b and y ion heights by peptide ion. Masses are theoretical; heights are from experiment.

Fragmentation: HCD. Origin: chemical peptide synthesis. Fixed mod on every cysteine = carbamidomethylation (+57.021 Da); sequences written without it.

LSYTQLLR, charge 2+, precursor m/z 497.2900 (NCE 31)
175.119/2619 [y1]
201.123/3942 [b2]
265.176/89 [y4++]
288.203/1658 [y2]
315.700/170 [y5++]
364.187/72 [b3]
397.232/969 [y6++]
401.287/922 [y3]
465.234/331 [b4]
529.346/3237 [y4]
593.293/32 [b5]
630.393/5829 [y5]
706.377/381 [b6]
793.457/8808 [y6]
819.461/303 [b7]
880.489/9999 [y7]

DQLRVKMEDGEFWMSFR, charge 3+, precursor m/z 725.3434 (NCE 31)
175.119/1604 [y1]
244.093/359 [b2]
322.187/1073 [y2]
357.177/533 [b3]
409.219/2739 [y3]
436.245/19 [b7++]
437.207/56 [y6++]
540.260/3623 [y4]
724.846/57 [b12++]
726.339/9999 [y5]
781.842/52 [y12++]
871.482/48 [b7]
873.408/2697 [y6]
1002.450/745 [y7]
1059.472/2295 [y8]
1174.499/4113 [y9]
1303.541/539 [y10]

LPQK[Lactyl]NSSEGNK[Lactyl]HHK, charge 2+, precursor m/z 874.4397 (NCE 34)
211.144/1592 [b2]
284.172/4948 [y2]
339.203/1533 [b3]
421.231/3239 [y3]
539.319/2038 [b4]
621.347/1396 [y4]
653.362/1389 [b5]
769.371/1033 [y12++]
792.411/2534 [y6]
801.387/1877 [b13++]
817.898/9999 [y13++]
921.454/1208 [y7]
1008.486/2942 [y8]
1095.518/4624 [y9]
1209.561/5903 [y10]
1409.677/4025 [y11]
1464.708/1644 [b12]
1537.735/1339 [y12]

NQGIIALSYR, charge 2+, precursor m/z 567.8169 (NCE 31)
175.119/3552 [y1]
243.109/9999 [b2]
300.130/5971 [b3]
338.182/864 [y2]
361.713/319 [y6++]
413.214/828 [b4]
425.214/2372 [y3]
538.298/2729 [y4]
609.336/5551 [y5]
710.420/70 [b7]
722.420/9667 [y6]
835.504/799 [y7]
892.525/8974 [y8]

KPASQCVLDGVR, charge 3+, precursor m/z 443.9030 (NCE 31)
175.119/2746 [y1]
223.622/73 [y4++]
226.155/318 [b2]
256.645/655 [b5++]
280.164/750 [y5++]
297.192/580 [b3]
331.209/6010 [y3]
336.660/800 [b6++]
384.224/699 [b4]
446.236/5878 [y4]
512.283/2722 [b5]
517.258/47 [y9++]
559.320/9999 [y5]
601.303/155 [y11++]
658.388/2109 [y6]
672.313/3923 [b6]
771.382/1831 [b7]
818.419/330 [y7]
884.466/150 [b8]

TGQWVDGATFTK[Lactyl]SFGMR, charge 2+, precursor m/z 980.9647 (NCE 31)
175.119/7245 [y1]
287.135/9999 [b3]
306.159/679 [y2]
363.181/1703 [y3]
473.214/5966 [b4]
510.249/5488 [y4]
523.260/72 [y8++]
572.283/1339 [b5]
597.281/3464 [y5]
637.814/112 [y11++]
687.310/1672 [b6]
695.327/1092 [y12++]
726.344/918 [b13++]
744.331/527 [b7]
797.397/1515 [y6]
815.368/251 [b8]
898.445/1149 [y7]
930.441/417 [y16++]
1045.514/1230 [y8]
1146.561/2433 [y9]
1164.532/241 [b11]
1217.598/657 [y10]
1274.620/4399 [y11]
1389.647/5551 [y12]
1488.715/2505 [y13]
1674.794/143 [y14]

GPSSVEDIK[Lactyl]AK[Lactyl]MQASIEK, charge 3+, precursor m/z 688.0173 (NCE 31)
147.113/2634 [y1]
155.081/2375 [b2]
242.114/1428 [b3]
276.155/3164 [y2]
329.146/1262 [b4]
338.187/207 [y6++]
389.239/1529 [y3]
403.707/451 [y7++]
428.214/1028 [b5]
476.271/3191 [y4]
493.245/366 [b9++]
503.766/1687 [y8++]
528.764/10 [b10++]
547.309/4782 [y5]
557.257/1279 [b6]
628.822/313 [b11++]
639.342/2084 [y10++]
672.284/2761 [b7]
675.367/5454 [y6]
694.342/18 [b12++]
695.884/111 [y11++]
758.372/566 [b13++]
785.368/4128 [b8]
793.890/316 [b14++]
806.408/9999 [y7]
910.969/42 [y15++]
958.469/93 [b17++]
985.484/1293 [b9]
1006.524/4126 [y8]
1056.521/1597 [b10]
1077.561/6616 [y9]
1256.637/240 [b11]
1277.677/992 [y10]
1387.677/30 [b12]
1390.761/65 [y11]
1505.788/95 [y12]
1634.831/10 [y13]

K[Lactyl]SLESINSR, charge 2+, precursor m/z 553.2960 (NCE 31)
175.119/1081 [y1]
262.151/776 [y2]
288.155/4975 [b2]
353.180/65 [y6++]
376.194/2199 [y3]
401.239/2971 [b3]
409.722/116 [y7++]
453.238/35 [y8++]
489.278/1662 [y4]
530.282/871 [b4]
576.310/7162 [y5]
617.314/240 [b5]
705.353/7509 [y6]
730.398/60 [b6]
818.437/9999 [y7]
844.441/61 [b7]
905.469/9062 [y8]
931.473/23 [b8]

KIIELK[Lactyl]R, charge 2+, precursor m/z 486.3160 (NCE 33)
175.119/1719 [y1]
242.186/596 [b2]
355.270/265 [b3]
375.235/234 [y2]
488.319/1272 [y3]
617.362/2534 [y4]
730.446/9999 [y5]
843.530/4077 [y6]

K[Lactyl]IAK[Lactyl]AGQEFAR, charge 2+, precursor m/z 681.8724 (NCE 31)
175.119/1913 [y1]
246.156/575 [y2]
314.207/2455 [b2]
354.177/184 [y6++]
357.213/71 [b6++]
385.245/2270 [b3]
393.224/677 [y3]
489.754/798 [y8++]
522.267/433 [y4]
581.814/37 [y10++]
585.361/404 [b4]
650.326/296 [y5]
656.398/178 [b5]
707.347/3278 [y6]
778.384/4401 [y7]
978.500/2568 [y8]
1049.537/9999 [y9]
1162.621/753 [y10]

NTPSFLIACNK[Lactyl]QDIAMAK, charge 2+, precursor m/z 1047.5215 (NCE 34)
147.113/3767 [y1]
216.098/4924 [b2]
218.150/6904 [y2]
313.151/904 [b3]
349.190/6142 [y3]
420.228/9999 [y4]
533.312/4257 [y5]
648.339/4253 [y6]
776.397/3108 [y7]
976.513/2676 [y8]
1090.556/4194 [y9]

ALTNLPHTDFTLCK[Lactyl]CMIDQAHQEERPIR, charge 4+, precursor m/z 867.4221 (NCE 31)
175.119/2954 [y1]
185.128/8974 [b2]
224.138/167 [y5+++]
271.182/652 [y4++]
286.176/2195 [b3]
288.203/974 [y2]
335.703/837 [y5++]
379.204/304 [y9+++]
385.256/1979 [y3]
400.219/1610 [b4]
400.225/1610 [y6++]
421.890/414 [y10+++]
464.254/1159 [y7++]
482.248/842 [b9++]
497.927/195 [y12+++]
513.303/1778 [b5]
532.783/2462 [y8++]
541.357/1263 [y4]
541.607/456 [y13+++]
568.302/3874 [y9++]
610.356/97 [b6]
632.331/9999 [y10++]
659.307/190 [b16+++]
662.848/271 [b12++]
670.399/706 [y5]
689.845/9257 [y11++]
735.344/109 [b18+++]
746.387/7768 [y12++]
799.442/53 [y6]
811.907/7304 [y13++]
847.396/640 [b21+++]
848.462/552 [b8]
891.922/606 [y14++]
985.462/1826 [y23+++]
988.457/263 [b16++]
991.980/2707 [y15++]
1064.560/106 [y8]
1094.853/879 [y26+++]
1110.558/1322 [b10]
1132.548/182 [y27+++]
1135.597/91 [y9]
1202.061/378 [b20++]
1211.605/1986 [b11]
1263.655/1186 [y10]
1310.109/1665 [y20++]
1324.690/1582 [b12]
1477.689/177 [y23++]
1484.720/46 [b13]

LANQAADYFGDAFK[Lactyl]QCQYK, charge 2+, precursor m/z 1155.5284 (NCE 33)
147.113/2464 [y1]
185.128/8163 [b2]
299.171/7323 [b3]
310.176/5576 [y2]
427.230/9999 [b4]
438.235/3916 [y3]
498.267/8915 [b5]
569.304/2593 [b6]
684.331/3291 [b7]
847.394/3574 [b8]
1316.594/5610 [y10]